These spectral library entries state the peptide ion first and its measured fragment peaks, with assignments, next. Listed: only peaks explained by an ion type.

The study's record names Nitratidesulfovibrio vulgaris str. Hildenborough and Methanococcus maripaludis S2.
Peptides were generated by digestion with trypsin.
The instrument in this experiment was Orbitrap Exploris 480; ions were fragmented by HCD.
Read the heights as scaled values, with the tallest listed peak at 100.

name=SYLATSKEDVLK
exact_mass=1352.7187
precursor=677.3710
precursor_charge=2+
mz | Rel. Int. | Ion
:-: | :-: | :-:
129.10 | 19 | y1-H2O
130.09 | 14 | y1-NH3
136.08 | 6 | imm. Y
147.11 | 36 | y1
157.13 | 3 | internal-LA-CO
185.13 | 5 | internal-LA
223.11 | 96 | a2
251.10 | 95 | b2
260.20 | 18 | y2
359.27 | 12 | y3
364.19 | 49 | b3
409.74 | 3 | y7++
435.23 | 12 | b4
460.26 | 10 | y8++
472.25 | 4 | internal-KEDV
474.29 | 9 | y4
486.77 | 5 | y9-H2O++
495.78 | 26 | y9++
536.27 | 5 | b5
543.32 | 10 | y10-H2O++
552.32 | 53 | y10++
585.32 | 5 | y5-H2O
603.34 | 12 | y5
633.85 | 11 | y11++
668.36 | 17 | precursor-H2O++
818.47 | 37 | y7
880.44 | 4 | b8
901.49 | 5 | y8-H2O
919.51 | 76 | y8
972.54 | 9 | y9-H2O
990.55 | 100 | y9
995.47 | 19 | b9
1085.63 | 4 | y10-H2O
1094.54 | 22 | b10
1103.63 | 48 | y10
1207.62 | 7 | b11
$$$$
ID confidence: secure

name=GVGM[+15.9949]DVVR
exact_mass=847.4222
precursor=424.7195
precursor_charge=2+
mz | Rel. Int. | Ion
:-: | :-: | :-:
129.10 | 100 | a2
157.10 | 18 | b2
158.09 | 1 | y1-NH3
175.12 | 13 | y1
205.06 | 5 | internal-GM[+15.9949]
214.12 | 4 | b3
257.16 | 1 | y2-NH3
274.19 | 7 | y2
297.16 | 2 | b4-CH4SO
314.68 | 16 | y6-CH4SO++
318.16 | 3 | y5++
320.09 | 2 | internal-GM[+15.9949]D
346.67 | 3 | y6++
373.26 | 10 | y3
392.72 | 2 | precursor-CH4SO++
419.16 | 1 | internal-VGM[+15.9949]D
488.28 | 31 | y4
628.34 | 72 | y6-CH4SO
635.32 | 6 | y5
674.33 | 2 | y6-H2O
692.34 | 68 | y6
$$$$
ID confidence: secure

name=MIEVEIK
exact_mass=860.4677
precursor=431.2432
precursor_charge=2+
mz | Rel. Int. | Ion
:-: | :-: | :-:
102.05 | 4 | imm. E
104.05 | 46 | imm. M
129.10 | 15 | y1-H2O
130.09 | 7 | y1-NH3
147.11 | 17 | y1
201.12 | 4 | internal-EV-CO
211.11 | 4 | internal-EV-H2O
215.14 | 3 | internal-IE-CO
217.14 | 100 | a2
229.12 | 8 | internal-EV
242.19 | 3 | y2-H2O
243.13 | 8 | internal-IE
245.13 | 10 | b2
260.20 | 26 | y2
340.15 | 6 | internal-EVE-H2O
342.20 | 4 | internal-IEV
358.16 | 22 | internal-EVE
365.72 | 2 | y6++
371.23 | 9 | y3-H2O
374.18 | 4 | b3
389.24 | 10 | y3
422.73 | 2 | precursor-NH3++
471.25 | 13 | internal-IEVE
488.31 | 18 | y4
599.34 | 16 | y5-H2O
617.35 | 76 | y5
730.44 | 46 | y6
$$$$
ID confidence: secure

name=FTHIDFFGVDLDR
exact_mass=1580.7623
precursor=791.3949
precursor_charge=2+
mz | Rel. Int. | Ion
:-: | :-: | :-:
110.07 | 41 | imm. H
120.08 | 13 | imm. F
175.12 | 21 | y1
221.13 | 5 | a2
223.16 | 14 | internal-HI-CO
239.11 | 7 | internal-TH
251.15 | 13 | internal-HI
352.20 | 3 | internal-THI
366.18 | 7 | internal-HID
368.17 | 17 | b3-H2O
386.18 | 52 | b3
403.23 | 17 | y3
471.27 | 7 | a4
499.27 | 10 | b4
518.26 | 5 | y4
614.30 | 13 | b5
617.33 | 3 | y5
667.33 | 58 | y11++
674.35 | 22 | y6
717.86 | 10 | y12++
761.36 | 7 | b6
782.39 | 6 | precursor-H2O++
821.42 | 23 | y7
908.43 | 4 | b7
968.49 | 35 | y8
1065.51 | 3 | y9-H2O
1083.52 | 100 | y9
1179.54 | 3 | b10
1196.60 | 57 | y10
1333.65 | 8 | y11
$$$$
ID confidence: secure

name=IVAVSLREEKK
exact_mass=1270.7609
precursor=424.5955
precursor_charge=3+
mz | Rel. Int. | Ion
:-: | :-: | :-:
129.10 | 21 | y1-H2O
130.09 | 10 | y1-NH3
143.12 | 18 | internal-VA-CO
147.11 | 18 | y1
171.11 | 10 | internal-VA
185.17 | 42 | a2
213.16 | 13 | b2
257.20 | 2 | y2-H2O
275.21 | 8 | y2
284.20 | 1 | b3
386.24 | 1 | y3-H2O
404.25 | 2 | y3
436.25 | 1 | y7-H2O++
445.26 | 8 | y7++
486.29 | 1 | y8-NH3++
494.79 | 13 | y8++
521.31 | 10 | y9-H2O++
530.31 | 100 | y9++
570.85 | 4 | y10-H2O++
579.85 | 48 | y10++
689.39 | 2 | y5
871.50 | 3 | y7-H2O
872.49 | 4 | y7-NH3
889.51 | 21 | y7
988.58 | 5 | y8
1059.63 | 1 | y9
$$$$
ID confidence: secure

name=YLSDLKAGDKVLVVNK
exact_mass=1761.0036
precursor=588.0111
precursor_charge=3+
mz | Rel. Int. | Ion
:-: | :-: | :-:
129.10 | 43 | y1-H2O
130.09 | 5 | y1-NH3
136.08 | 100 | imm. Y
147.11 | 9 | y1
185.17 | 3 | internal-VL-CO
201.12 | 2 | internal-LS
213.16 | 3 | internal-VL
242.19 | 4 | internal-LK
244.13 | 4 | y2-NH3
249.16 | 82 | a2
261.16 | 21 | y2
277.16 | 19 | b2
312.23 | 2 | internal-VLV
316.15 | 5 | internal-LSD
360.22 | 16 | y3
459.29 | 11 | y4
479.22 | 2 | b4
521.82 | 2 | y10++
533.65 | 3 | y15+++
572.38 | 15 | y5
582.01 | 3 | precursor-H2O+++
582.34 | 5 | precursor-NH3+++
585.87 | 9 | y11++
642.41 | 20 | y12++
671.45 | 7 | y6
699.92 | 7 | y13++
734.43 | 6 | y14-H2O++
734.93 | 8 | y14-NH3++
743.44 | 94 | y14++
790.98 | 2 | y15-H2O++
791.47 | 5 | y15-NH3++
799.98 | 24 | y15++
831.43 | 3 | b8-NH3
971.59 | 10 | y9
1042.63 | 18 | y10
1170.72 | 4 | y11
$$$$
ID confidence: secure